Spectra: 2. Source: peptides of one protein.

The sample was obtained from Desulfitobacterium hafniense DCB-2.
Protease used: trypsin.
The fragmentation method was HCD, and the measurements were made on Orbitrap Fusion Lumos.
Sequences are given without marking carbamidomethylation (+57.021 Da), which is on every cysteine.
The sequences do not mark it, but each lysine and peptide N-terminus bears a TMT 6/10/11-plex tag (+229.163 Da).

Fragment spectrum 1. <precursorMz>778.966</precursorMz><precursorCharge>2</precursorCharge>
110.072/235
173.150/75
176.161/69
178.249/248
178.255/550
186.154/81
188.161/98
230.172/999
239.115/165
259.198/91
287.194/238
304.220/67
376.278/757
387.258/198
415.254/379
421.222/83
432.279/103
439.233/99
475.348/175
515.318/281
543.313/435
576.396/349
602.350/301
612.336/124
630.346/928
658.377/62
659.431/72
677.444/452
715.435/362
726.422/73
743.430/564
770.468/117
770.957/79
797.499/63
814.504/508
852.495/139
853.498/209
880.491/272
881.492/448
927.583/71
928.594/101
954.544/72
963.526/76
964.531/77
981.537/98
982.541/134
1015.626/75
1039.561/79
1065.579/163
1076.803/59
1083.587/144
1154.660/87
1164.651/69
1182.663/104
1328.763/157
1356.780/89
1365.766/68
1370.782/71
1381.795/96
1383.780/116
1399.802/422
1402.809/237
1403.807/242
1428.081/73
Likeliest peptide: GQQSIHTTVK
Probability correct: 99%
Other candidates: nothing close
Peak identities:
- y1, 376.278
- y2, 475.348
- y3, 576.396
- y4, 677.444
- y5, 814.504
- y6, 927.583
- b1, 287.194
- b2, 415.254
- b3, 543.313
- b4, 630.346
- b5, 743.430
- b6, 880.491
- b7, 981.537
- y4-H2O, 659.431
- b4-H2O, 612.336
- b7-H2O, 963.526
- a1, 259.198
- a2, 387.258
- a3, 515.318
- a4, 602.350
- a5, 715.435
- a6, 852.495
- internal HT, 239.115
- internal SIHT, 439.233
- imm H, 110.072
- cleaved tag, 230.172
- b7-H2O isotope, 964.531

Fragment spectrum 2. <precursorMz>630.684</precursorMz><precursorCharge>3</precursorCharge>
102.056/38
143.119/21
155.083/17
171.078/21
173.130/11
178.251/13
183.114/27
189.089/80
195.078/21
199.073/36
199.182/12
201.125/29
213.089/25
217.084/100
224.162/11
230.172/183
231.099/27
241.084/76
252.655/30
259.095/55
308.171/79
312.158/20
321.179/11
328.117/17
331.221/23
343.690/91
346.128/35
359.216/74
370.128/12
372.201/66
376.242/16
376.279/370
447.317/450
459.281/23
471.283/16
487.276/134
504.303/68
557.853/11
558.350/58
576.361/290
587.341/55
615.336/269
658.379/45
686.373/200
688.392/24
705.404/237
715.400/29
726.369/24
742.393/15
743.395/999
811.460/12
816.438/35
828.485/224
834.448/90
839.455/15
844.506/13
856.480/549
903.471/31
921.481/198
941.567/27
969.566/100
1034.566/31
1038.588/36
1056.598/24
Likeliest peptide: EQQAGLLSEEEAK
Probability correct: 99%
Other candidates: nothing close
Peak identities:
- y1, 376.279
- y2, 447.317
- y2^2+, 224.162
- y3, 576.361
- y4, 705.404
- y5, 834.448
- y6, 921.481
- y7, 1034.566
- b1, 359.216
- b2, 487.276
- b3, 615.336
- b4, 686.373
- b5, 743.395
- b6, 856.480
- b7, 969.566
- b8, 1056.598
- y3-H2O, 558.350
- y5-H2O, 816.438
- y6-H2O, 903.471
- b5-NH3, 726.369
- b6-NH3, 839.455
- b8-H2O, 1038.588
- a1, 331.221
- a2, 459.281
- a3, 587.341
- a4, 658.379
- a5, 715.400
- a6, 828.485
- a7, 941.567
- internal LS-CO, 173.130
- internal LS-H2O, 183.114
- internal SE-CO, 189.089
- internal SE-H2O, 199.073
- internal LS, 201.125
- internal SE, 217.084
- internal EE-CO, 231.099
- internal EE-H2O, 241.084
- internal EE, 259.095
- internal SEE-H2O, 328.117
- internal SEE, 346.128
- imm E, 102.056
- cleaved tag, 230.172

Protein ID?
Methyl-accepting chemotaxis sensory transducer with Cache sensor (Dhaf_0079, B8FY43).

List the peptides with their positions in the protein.
EQQAGLLSEEEAK (71-83), GQQSIHTTVK (369-378).

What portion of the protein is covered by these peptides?
Sequence coverage is 4% (23 of 588 residues).